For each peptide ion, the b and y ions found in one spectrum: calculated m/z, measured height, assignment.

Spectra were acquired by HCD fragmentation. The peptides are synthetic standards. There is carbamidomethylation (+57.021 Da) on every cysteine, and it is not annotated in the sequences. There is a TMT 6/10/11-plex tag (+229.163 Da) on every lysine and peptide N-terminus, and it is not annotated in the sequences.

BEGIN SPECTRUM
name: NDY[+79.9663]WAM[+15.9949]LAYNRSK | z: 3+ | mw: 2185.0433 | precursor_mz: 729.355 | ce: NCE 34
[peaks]
459.240, 100 <b2> / 463.308, 65 <y2> / 540.822, 51 <y7²⁺> / 484.280, 47 <y6²⁺> / 344.213, 45 <b1> / 376.276, 45 <y1>
448.761, 42 <y5²⁺> / 959.386, 36 <b5> / 864.413, 31 <y11²⁺> / 367.230, 29 <y4²⁺> / 888.349, 23 <b4> / 310.208, 18 <y3²⁺>
1106.422, 18 <b6> / 614.339, 16 <y8²⁺> / 921.926, 15 <y12²⁺> / 742.898, 11 <y10²⁺> / 649.858, 8 <y9²⁺> / 733.452, 8 <y4>
862.379, 7 <b11²⁺> / 1080.636, 7 <y7> / 1219.506, 7 <b7> / 896.515, 6 <y5>
END SPECTRUM

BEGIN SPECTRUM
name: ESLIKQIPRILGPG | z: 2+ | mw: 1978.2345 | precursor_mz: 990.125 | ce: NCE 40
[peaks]
709.436, 100 <y7> / 559.329, 95 <b3> / 359.213, 83 <b1> / 672.413, 74 <b4> / 446.245, 73 <b2> / 635.910, 69 <b7²⁺>
1157.729, 59 <b6> / 173.092, 52 <y2> / 950.578, 38 <y9> / 1029.671, 38 <b5> / 811.022, 35 <y13²⁺> / 1270.813, 34 <b7>
1307.836, 31 <y10> / 822.520, 27 <y8> / 230.114, 24 <y3> / 654.422, 23 <y10²⁺> / 1621.036, 23 <y13> / 762.487, 16 <b9²⁺>
END SPECTRUM

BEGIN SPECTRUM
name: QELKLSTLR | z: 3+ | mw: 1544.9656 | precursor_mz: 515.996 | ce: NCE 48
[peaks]
175.119, 100 <y1> / 479.310, 56 <b4²⁺> / 487.271, 53 <b2> / 358.229, 35 <b1> / 600.355, 22 <b3> / 476.283, 13 <y4>
579.368, 13 <b6²⁺> / 589.367, 12 <y5> / 288.203, 11 <y2> / 535.852, 10 <b5²⁺> / 389.251, 6 <y3> / 530.358, 4 <y7²⁺>
594.879, 3 <y8²⁺> / 473.816, 2 <y6²⁺> / 629.892, 2 <b7²⁺>
END SPECTRUM

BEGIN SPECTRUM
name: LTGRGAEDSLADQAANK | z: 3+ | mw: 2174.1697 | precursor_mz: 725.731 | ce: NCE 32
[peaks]
515.280, 100 <b8²⁺> / 708.370, 89 <b12²⁺> / 561.356, 54 <y3> / 490.319, 44 <y2> / 632.393, 42 <y4> / 376.276, 38 <y1>
760.451, 28 <y5> / 558.796, 27 <b9²⁺> / 772.399, 24 <b13²⁺> / 1029.553, 24 <b8> / 875.478, 20 <y6> / 1415.733, 19 <b12>
615.338, 15 <b10²⁺> / 457.766, 13 <b7²⁺> / 650.857, 13 <b11²⁺> / 343.254, 12 <b1> / 946.516, 12 <y7> / 1146.632, 12 <y9>
807.918, 9 <b14²⁺> / 1116.585, 9 <b9> / 444.302, 6 <b2> / 329.216, 5 <b4²⁺> / 914.526, 5 <b7> / 501.323, 4 <b3>
1229.669, 4 <b10> / 1300.706, 4 <b11> / 657.424, 3 <b4> / 843.436, 3 <b15²⁺> / 900.458, 3 <b16²⁺> / 1059.600, 3 <y8>
357.727, 2 <b5²⁺> / 393.245, 2 <b6²⁺> / 866.445, 2 <y15²⁺> / 916.969, 2 <y16²⁺> / 1543.791, 2 <b13>
END SPECTRUM

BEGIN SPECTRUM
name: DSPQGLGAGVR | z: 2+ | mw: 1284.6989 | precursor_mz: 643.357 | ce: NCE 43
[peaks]
345.197, 100 <b1> / 175.119, 99 <y1> / 432.229, 51 <b2> / 714.362, 38 <b5> / 941.516, 27 <y10> / 657.341, 17 <b4>
459.267, 15 <y5> / 854.484, 13 <y9> / 315.190, 10 <y7²⁺> / 331.209, 9 <y3> / 827.446, 8 <b6> / 884.468, 8 <b7>
274.187, 5 <y2> / 572.352, 4 <y6> / 757.432, 3 <y8> / 955.505, 3 <b8> / 1012.526, 3 <b9> / 529.282, 2 <b3>
END SPECTRUM